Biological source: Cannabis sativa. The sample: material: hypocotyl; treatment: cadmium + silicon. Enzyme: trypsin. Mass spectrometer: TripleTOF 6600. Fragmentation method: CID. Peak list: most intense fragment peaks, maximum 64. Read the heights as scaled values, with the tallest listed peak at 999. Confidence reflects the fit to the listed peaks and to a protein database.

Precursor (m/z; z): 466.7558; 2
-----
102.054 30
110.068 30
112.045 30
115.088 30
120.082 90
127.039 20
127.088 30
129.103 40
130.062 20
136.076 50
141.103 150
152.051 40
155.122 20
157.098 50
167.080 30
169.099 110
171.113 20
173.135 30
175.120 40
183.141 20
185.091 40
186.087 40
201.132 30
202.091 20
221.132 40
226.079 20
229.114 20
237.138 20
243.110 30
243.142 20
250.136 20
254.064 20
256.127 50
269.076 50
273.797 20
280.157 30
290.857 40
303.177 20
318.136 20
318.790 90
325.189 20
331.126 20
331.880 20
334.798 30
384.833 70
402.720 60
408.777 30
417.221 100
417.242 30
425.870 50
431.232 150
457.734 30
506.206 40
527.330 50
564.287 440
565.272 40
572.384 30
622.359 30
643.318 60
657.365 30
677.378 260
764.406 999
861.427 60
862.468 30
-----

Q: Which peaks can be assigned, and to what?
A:
y6 764.406
y4 564.287
y5 677.378
a2 141.103
y7^2 431.232
b2 169.099
y3 417.221
imm. F 120.082
internal-PS-28 157.098
b3 256.127
y1 175.120
internal-PS 185.091
internal-NQ 243.110
y2 303.177

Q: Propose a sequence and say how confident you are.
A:
  APSLFNQR, probability 99%

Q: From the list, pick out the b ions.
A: b2 and b3.

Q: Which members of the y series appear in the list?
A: y1, y2, y3, y4, y5, y6 and y7.

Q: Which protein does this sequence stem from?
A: Small ribosomal subunit protein eS1 (A0A803PHN5), residues 153 to 160 (other genes whose proteins hold it: 2).